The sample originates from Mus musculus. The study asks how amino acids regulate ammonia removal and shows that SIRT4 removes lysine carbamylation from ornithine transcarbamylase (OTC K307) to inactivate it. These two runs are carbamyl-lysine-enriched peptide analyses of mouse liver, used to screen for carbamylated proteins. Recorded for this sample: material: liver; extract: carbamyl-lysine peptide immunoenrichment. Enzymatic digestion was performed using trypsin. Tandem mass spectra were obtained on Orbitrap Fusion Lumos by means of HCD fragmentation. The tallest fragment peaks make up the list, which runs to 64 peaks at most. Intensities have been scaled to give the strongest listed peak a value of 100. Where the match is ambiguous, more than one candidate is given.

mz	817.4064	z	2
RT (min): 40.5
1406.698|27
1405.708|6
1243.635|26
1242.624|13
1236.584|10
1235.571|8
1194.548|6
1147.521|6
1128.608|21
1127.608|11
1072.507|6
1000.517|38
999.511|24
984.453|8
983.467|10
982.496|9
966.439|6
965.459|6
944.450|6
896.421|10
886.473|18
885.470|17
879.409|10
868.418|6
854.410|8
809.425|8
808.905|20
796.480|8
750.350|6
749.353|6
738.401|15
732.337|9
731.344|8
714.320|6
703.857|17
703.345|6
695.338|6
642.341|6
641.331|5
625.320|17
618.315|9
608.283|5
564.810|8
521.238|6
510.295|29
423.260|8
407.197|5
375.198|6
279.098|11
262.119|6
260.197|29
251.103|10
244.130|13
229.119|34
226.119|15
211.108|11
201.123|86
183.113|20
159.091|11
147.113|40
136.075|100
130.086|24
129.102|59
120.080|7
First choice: EVYDKNFLDSYIK
Est. probability: 0.99
Formula: C76H112N16O24
Monoisotopic mass: 1632.8035 Da
Matched intensity: 66%
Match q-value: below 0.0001
Protein match: Retinol dehydrogenase 7 (Rdh7, O88451)
Species: Mus musculus
Order not shown by the fragments: E1-V2
Marked peaks:
* 136.075 = imm(Y)
* 201.123 = a2
* 129.102 = y1-H2O
* 147.113 = y1
* 229.119 = b2
* 510.295 = y4
* 260.197 = y2
* 999.511 = y8
* 130.086 = y1-NH3
* 808.905 = precursor-NH3^2
* 886.473 = y7 13C
* 885.470 = y7
* 625.320 = y5
* 738.401 = y6
* 244.130 = internal DK
* 1242.624 = y10
* 279.098 = internal YD
* 211.108 = b2-H2O
* 1127.608 = y9
* 251.103 = internal SY
* 896.421 = b7
* 982.496 = y8-NH3
* 731.344 = b6-H2O
* 423.260 = y3
* 120.080 = imm(F)
* 1194.548 = b10-NH3
* 1405.708 = y11
* 703.345 = y11^2
* 868.418 = a7
* 262.119 = internal NF
* 749.353 = b6
* 521.238 = internal YDKN
* 608.283 = y5-NH3